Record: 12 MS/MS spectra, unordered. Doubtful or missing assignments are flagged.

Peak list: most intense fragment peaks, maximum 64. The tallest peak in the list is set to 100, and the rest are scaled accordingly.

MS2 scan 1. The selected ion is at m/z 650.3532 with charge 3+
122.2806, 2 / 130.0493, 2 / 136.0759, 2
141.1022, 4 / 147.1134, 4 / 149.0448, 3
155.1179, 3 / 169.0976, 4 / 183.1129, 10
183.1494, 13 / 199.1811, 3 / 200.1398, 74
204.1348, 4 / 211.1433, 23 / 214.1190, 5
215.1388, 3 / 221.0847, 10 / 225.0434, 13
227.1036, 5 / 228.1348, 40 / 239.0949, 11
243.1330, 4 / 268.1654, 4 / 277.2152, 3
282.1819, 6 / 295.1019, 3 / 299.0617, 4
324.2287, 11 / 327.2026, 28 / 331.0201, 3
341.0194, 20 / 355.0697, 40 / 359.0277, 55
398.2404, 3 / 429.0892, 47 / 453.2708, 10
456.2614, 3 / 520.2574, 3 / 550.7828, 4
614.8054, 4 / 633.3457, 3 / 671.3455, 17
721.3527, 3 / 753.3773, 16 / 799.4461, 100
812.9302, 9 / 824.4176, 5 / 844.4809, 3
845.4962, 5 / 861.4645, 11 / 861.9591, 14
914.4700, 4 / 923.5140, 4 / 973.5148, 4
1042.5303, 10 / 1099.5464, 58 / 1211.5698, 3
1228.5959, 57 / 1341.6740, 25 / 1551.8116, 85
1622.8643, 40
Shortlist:
1. NLVAPLIEGGADPNIRN(+0.98)GK [0.90]
2. NLVAPLIEGGADPN(+0.98)IRNGK [0.05]
Positional isomers that this scan does not fully resolve.
Mods: deamidation on N17
Calculated mass: 1948.0378 Da
Labelled peaks for the first candidate: AP-CO internal 141.1022, y1 147.1134, AP internal 169.0976, PL-CO internal 183.1494, a2 200.1398, y2 204.1348, PL internal 211.1433, IE-CO internal 215.1388, b2 228.1348, IE internal 243.1330, VAP internal 268.1654, APL internal 282.1819, PLI internal 324.2287, b3 327.2026, b4 398.2404, PLIE internal 453.2708, y12 2+ 614.8054, y13 2+ 671.3455, y7 799.4461, y17 2+ 861.4645, y17 2+ iso1 861.9591, y8 914.4700, y10 1042.5303, y11 1099.5464, y12-NH3 1211.5698, y12 1228.5959, y13 1341.6740, y15 1551.8116, y16 1622.8643

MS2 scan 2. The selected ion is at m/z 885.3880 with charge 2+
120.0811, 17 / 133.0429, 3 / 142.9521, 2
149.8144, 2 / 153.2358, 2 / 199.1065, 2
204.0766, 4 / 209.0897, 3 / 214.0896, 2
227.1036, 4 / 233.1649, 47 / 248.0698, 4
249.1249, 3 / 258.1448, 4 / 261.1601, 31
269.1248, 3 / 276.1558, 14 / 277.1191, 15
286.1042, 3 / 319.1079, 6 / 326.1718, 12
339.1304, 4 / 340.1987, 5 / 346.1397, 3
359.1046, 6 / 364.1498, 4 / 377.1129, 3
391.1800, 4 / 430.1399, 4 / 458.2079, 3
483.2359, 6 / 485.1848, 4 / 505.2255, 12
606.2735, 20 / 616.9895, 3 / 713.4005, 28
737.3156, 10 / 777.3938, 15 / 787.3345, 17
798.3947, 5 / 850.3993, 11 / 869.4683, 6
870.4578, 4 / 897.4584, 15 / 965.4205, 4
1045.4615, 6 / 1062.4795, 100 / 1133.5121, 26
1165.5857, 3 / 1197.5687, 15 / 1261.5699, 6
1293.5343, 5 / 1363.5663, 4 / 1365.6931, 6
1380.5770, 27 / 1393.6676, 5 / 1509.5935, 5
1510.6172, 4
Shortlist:
1. IFESC(+57.02)APDLMTNN(+0.98)EK [0.98]
Mods: carbamidomethylation on C5 and deamidation on N13
Calculated mass: 1768.7648 Da
Labelled peaks: imm F 120.0811, imm C(cam) 133.0429, a2 233.1649, SC(+57.02) internal 248.0698, FE-CO internal 249.1249, y2-H2O 258.1448, b2 261.1601, y2 276.1558, FE internal 277.1191, SC(+57.02)A internal 319.1079, PDL internal 326.1718, FES-H2O internal 346.1397, ESC(+57.02)-H2O internal 359.1046, FES internal 364.1498, ESC(+57.02) internal 377.1129, y3 391.1800, y4 505.2255, y5 606.2735, y6 737.3156, y7 850.3993, y8 965.4205, y9-NH3 1045.4615, y9 1062.4795, y10 1133.5121, y11 1293.5343, y12 1380.5770

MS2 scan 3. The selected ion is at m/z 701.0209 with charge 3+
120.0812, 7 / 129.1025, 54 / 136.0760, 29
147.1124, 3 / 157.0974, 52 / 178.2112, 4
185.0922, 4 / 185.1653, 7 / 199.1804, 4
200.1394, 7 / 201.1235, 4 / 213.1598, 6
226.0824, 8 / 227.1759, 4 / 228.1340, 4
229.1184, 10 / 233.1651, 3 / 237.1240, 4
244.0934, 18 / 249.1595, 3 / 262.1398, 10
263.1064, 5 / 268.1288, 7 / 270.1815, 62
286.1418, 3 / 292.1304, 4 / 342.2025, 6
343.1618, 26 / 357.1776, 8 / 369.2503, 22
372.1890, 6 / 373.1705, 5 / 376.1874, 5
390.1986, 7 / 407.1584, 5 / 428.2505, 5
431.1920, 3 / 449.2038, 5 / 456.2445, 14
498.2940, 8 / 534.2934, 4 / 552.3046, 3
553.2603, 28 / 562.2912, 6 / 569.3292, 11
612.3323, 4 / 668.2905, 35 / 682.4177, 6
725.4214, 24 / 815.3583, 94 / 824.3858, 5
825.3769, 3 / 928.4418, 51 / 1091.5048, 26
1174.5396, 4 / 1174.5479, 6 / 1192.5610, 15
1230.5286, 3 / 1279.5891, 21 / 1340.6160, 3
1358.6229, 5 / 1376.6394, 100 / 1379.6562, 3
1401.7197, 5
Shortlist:
1. (+43.01)-ILVENLPSTYLFDYQDK [0.90]
Mods: carbamylation on the N-terminus
Calculated mass: 2100.0415 Da
Labelled peaks: imm F 120.0812, a1 129.1025, imm Y 136.0760, y1 147.1124, b1 157.0974, PS internal 185.0922, LV-CO internal 185.1653, NL-CO internal 200.1394, VE-CO internal 201.1235, LV internal 213.1598, EN-H2O internal 226.0824, NL internal 228.1340, VE internal 229.1184, EN internal 244.0934, y2 262.1398, y4-H2O 2+ 268.1288, b2 270.1815, PST internal 286.1418, YQ internal 292.1304, LVE internal 342.2025, VEN internal 343.1618, ENL internal 357.1776, b3 369.2503, y3-H2O 372.1890, y3-NH3 373.1705, LFD internal 376.1874, y3 390.1986, DYQ internal 407.1584, PSTY internal 449.2038, LVEN internal 456.2445, b4 498.2940, y4 553.2603, PSTYL internal 562.2912, b5 612.3323, y5 668.2905, b6 725.4214, y6 815.3583, y7 928.4418, y8 1091.5048, y9-H2O 1174.5396, y9 1192.5610, y10 1279.5891, y11-H2O 1358.6229, y11 1376.6394

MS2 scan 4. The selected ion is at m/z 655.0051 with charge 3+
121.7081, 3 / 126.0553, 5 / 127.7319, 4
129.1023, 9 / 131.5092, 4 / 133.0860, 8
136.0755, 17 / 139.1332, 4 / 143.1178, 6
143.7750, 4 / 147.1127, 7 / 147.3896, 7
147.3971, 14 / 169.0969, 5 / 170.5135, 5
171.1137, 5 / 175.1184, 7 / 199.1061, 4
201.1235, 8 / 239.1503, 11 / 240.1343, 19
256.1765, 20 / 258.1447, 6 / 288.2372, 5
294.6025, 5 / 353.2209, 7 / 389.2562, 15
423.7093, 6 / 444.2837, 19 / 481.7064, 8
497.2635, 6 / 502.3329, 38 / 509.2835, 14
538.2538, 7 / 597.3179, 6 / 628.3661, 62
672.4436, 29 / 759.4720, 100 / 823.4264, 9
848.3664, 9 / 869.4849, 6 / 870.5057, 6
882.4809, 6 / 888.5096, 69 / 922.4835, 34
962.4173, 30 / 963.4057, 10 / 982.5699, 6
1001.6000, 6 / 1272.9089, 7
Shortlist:
1. VRPSS(+79.97)PSGNLESGIILTR [0.70]
2. VRPS(+79.97)SPSGNLESGIILTR [0.20]
3. VRPSSPS(+79.97)GNLESGIILTR [0.05]
Positional isomers that this scan does not fully resolve.
Labelled peaks for the first candidate: GI-CO internal 143.1178, GI internal 171.1137, y1 175.1184, b2-NH3 239.1503, SGI-H2O internal 240.1343, b2 256.1765, SGI internal 258.1447, y3 389.2562, b9 2+ 481.7064, y4 502.3329, b5-H3PO4 509.2835, b10 2+ 538.2538, y6 672.4436, y7 759.4720, b8 848.3664, y8-H2O 870.5057, y8 888.5096, b9 962.4173, y9 1001.6000

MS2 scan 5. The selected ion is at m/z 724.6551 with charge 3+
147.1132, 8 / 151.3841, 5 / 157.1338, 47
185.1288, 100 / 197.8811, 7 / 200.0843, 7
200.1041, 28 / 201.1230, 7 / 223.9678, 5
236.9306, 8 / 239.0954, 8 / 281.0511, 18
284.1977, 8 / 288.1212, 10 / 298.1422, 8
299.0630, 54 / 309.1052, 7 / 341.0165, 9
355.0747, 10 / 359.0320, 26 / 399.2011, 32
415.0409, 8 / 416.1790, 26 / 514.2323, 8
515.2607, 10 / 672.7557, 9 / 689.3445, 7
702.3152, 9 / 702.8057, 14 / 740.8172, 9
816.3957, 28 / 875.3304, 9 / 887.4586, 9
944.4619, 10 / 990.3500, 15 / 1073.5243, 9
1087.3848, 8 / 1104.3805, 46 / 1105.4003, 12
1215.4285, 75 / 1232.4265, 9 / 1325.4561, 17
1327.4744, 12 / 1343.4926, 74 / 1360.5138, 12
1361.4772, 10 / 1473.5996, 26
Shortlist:
1. IAVTDAQLQQNN(+0.98)DDMDHDK [0.95]
Mods: deamidation on N12
Calculated mass: 2170.9437 Da
Labelled peaks: y1 147.1132, a2 157.1338, b2 185.1288, y3 2+ 200.1041, VT internal 201.1230, b3 284.1977, TDA internal 288.1212, y3 399.2011, TDAQ internal 416.1790, y4 514.2323, y7 875.3304, y8 990.3500, y9 1104.3805, y10-NH3 1215.4285, y11-NH3 1343.4926, y11 1360.5138, y12 1473.5996

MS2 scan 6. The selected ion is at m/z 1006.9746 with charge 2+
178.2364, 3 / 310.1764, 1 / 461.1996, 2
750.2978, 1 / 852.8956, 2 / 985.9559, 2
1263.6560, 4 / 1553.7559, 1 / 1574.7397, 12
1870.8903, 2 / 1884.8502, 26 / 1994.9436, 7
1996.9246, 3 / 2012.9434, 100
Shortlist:
1. AAPTEEEPRELTLDEYK with a sodium ion in place of a proton (+21.982 Da) (unlocalised) [0.40]
Labelled peaks: y2 310.1764, b7 750.2978, y10 1263.6560, b14 1574.7397, y15 1870.8903, prec 2012.9434

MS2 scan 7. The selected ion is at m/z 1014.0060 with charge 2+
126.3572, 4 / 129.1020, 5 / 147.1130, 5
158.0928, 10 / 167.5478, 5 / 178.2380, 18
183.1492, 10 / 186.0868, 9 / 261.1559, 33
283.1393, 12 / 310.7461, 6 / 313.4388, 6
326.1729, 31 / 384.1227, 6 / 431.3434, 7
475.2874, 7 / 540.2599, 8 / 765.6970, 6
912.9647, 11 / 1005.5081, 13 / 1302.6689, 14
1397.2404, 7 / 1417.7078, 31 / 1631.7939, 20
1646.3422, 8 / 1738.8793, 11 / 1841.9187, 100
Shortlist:
1. NAPLDVDTSVSGIFNTINK and a sodium ion in place of a proton (+21.982 Da), position not fixed by the fragments [0.40]
Labelled peaks: y1-H2O 129.1020, y1 147.1130, a2 158.0928, b2 186.0868, y2 261.1559, b3 283.1393, PLD internal 326.1729, y4 475.2874, y17-NH3 2+ 912.9647, prec-NH3 2+ 1005.5081, y13 1417.7078, y15 1631.7939, y17 1841.9187

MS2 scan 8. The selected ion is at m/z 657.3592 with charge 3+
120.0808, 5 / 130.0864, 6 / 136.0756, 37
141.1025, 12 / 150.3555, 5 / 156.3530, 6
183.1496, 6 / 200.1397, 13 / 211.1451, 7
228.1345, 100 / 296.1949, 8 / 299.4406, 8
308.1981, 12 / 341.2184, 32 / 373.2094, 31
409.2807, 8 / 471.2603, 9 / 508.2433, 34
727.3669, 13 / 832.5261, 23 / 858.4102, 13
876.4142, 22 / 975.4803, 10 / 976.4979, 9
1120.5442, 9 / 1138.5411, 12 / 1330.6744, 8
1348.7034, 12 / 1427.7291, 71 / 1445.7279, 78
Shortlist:
1. INLIAPPLYVMT(-18.01)TSTPEK [0.10]
2. INLIAPPLYVMTT(-18.01)STPEK [0.10]
3. INLIAPPLYVMTTST(-18.01)PEK [0.10]
4. INLIAPPLYVMTTS(-18.01)TPEK [0.05]
Positional isomers that this scan does not fully resolve.
Labelled peaks for the first candidate: y1-NH3 130.0864, imm Y 136.0756, PL-CO internal 183.1496, a2 200.1397, PL internal 211.1451, b2 228.1345, PPL internal 308.1981, b3 341.2184, y3 373.2094, PPLY internal 471.2603, y7-H2O 727.3669, b8 832.5261, y8-H2O 858.4102, y8 876.4142, y9 975.4803, y10-H2O 1120.5442, y10 1138.5411, y12-H2O 1330.6744, y12 1348.7034, y13-H2O 1427.7291, y13 1445.7279

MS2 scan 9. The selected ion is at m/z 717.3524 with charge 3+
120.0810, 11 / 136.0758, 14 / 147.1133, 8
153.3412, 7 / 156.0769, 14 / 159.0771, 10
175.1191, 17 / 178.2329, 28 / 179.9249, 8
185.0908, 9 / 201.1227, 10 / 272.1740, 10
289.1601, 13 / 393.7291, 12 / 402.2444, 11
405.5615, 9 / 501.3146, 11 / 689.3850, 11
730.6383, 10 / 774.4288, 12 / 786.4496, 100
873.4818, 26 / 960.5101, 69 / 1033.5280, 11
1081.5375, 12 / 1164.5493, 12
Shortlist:
1. DANQGTSSTVDLSSPSTVLGGR selected as M+1 [0.90]
Mods: none
Calculated mass: 2148.0295 Da
Labelled peaks: a2 159.0771, y1 175.1191, SP internal 185.0908, TV internal 201.1227, y3 289.1601, y8 2+ 393.7291, y4 402.2444, y5 501.3146, y7 689.3850, y8 786.4496, y9 873.4818, y10 960.5101

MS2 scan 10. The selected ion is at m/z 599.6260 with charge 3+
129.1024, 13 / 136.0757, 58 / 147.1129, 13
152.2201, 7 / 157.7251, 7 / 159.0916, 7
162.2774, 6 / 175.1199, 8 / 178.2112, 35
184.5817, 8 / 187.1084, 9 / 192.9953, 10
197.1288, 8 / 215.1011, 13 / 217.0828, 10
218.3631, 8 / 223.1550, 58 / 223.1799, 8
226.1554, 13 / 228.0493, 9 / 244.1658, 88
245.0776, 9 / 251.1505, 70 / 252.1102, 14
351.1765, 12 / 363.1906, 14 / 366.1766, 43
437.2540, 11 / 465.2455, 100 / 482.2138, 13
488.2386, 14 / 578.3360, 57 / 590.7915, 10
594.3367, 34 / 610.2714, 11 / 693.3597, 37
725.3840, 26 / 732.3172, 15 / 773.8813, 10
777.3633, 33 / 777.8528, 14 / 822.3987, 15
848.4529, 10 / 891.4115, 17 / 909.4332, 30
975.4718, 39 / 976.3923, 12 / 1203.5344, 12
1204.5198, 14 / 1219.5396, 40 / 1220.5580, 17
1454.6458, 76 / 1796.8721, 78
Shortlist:
1. HLDVIN(+0.98)ESYMHNVPK [0.99]
Mods: deamidation on N6
Calculated mass: 1795.8563 Da
Labelled peaks: y1-H2O 129.1024, imm Y 136.0757, y1 147.1129, DV-CO internal 187.1084, VP internal 197.1288, DV internal 215.1011, ES internal 217.0828, a2 223.1550, y2-H2O 226.1554, y2 244.1658, N(+0.98)E internal 245.0776, b2 251.1505, HN internal 252.1102, HNV internal 351.1765, y6 2+ 363.1906, b3 366.1766, a4 437.2540, b4 465.2455, y8 2+ 488.2386, b5 578.3360, y5 594.3367, y10 2+ 610.2714, b6 693.3597, y6 725.3840, b13 2+ 777.3633, b7 822.3987, b8-H2O 891.4115, b8 909.4332, y8 975.4718, b10 1203.5344, y10 1219.5396, b12 1454.6458, prec 1796.8721

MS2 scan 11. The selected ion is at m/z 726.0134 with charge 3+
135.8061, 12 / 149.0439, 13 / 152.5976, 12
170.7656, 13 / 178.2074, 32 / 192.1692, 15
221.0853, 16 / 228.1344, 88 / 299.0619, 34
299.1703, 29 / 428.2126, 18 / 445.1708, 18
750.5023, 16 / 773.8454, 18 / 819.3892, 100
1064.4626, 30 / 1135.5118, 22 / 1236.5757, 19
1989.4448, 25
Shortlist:
1. (+43.01)-ALAEAIQEATAMNPDMTVEK [0.40]
Labelled peaks: b2 228.1344, b3 299.1703, b4 428.2126, PDMT internal 445.1708, y14-H2O 2+ 773.8454, y7 819.3892, y9 1064.4626, y10 1135.5118, y11 1236.5757

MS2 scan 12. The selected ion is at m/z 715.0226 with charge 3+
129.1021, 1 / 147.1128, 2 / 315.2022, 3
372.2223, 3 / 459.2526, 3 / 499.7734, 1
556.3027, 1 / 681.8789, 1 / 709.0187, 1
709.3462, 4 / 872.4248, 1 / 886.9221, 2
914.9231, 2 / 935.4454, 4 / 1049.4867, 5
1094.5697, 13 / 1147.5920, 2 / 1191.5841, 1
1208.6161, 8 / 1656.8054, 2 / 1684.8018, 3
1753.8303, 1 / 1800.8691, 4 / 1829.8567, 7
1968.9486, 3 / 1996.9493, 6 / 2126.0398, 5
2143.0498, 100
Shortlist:
1. RPNRPSIASN(+0.98)NSSSSQSGPAK [0.65]
2. RPN(+0.98)RPSIASNNSSSSQSGPAK [0.15]
Positional isomers that this scan does not fully resolve.
Labelled peaks for the first candidate: y1-H2O 129.1021, y1 147.1128, y3 315.2022, y4 372.2223, y5 459.2526, prec-H2O 3+ 709.0187, prec-NH3 3+ 709.3462, b18 2+ 914.9231, y10 935.4454, y11 1049.4867, b10 1094.5697, b11-NH3 1191.5841, b11 1208.6161, a16 1656.8054, b16 1684.8018, b17-H2O 1753.8303, y20-H2O 1968.9486, b20 1996.9493, prec 2143.0498

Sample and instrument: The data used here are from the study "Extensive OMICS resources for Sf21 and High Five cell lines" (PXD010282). The study's record names Spodoptera frugiperda and Trichoplusia ni. Digest: trypsin. Charge deconvolution was applied to those fragments whose charge was readable.